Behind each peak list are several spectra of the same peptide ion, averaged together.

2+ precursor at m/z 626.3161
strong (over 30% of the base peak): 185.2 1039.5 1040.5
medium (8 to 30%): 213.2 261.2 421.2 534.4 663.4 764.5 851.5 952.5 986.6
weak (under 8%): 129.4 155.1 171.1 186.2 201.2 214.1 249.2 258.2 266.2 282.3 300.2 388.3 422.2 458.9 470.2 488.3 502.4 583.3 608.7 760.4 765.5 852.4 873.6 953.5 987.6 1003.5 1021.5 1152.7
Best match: VISTSTELC[+57.0215]GGK (very high, 99%)
Modified residues: carbamidomethylation on C9
Formula: C51H90N14O20S
Intensity explained: 82%
Backbone bonds with an ion: 9 of 11
Stretches of unproven order: G10-K12
Peaks accounted for:
mz,ion
185.2,a2+
213.2,b2+
261.2,y3+
282.3,b3-H2O+
300.2,b3+
421.2,y4+
422.2,y4+ isotope
470.2,b5-H2O+
488.3,b5+
534.4,y5+
663.4,y6+
764.5,y7+
765.5,y7+ isotope
851.5,y8+
852.4,y8+ isotope
952.5,y9+
953.5,y9+ isotope
1021.5,y10-H2O+
1039.5,y10+
1040.5,y10+ isotope
1152.7,y11+

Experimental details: The sample derives from Zea mays. Method used for fragmentation: HCD. The fragment scans are low resolution (about ±0.5 m/z).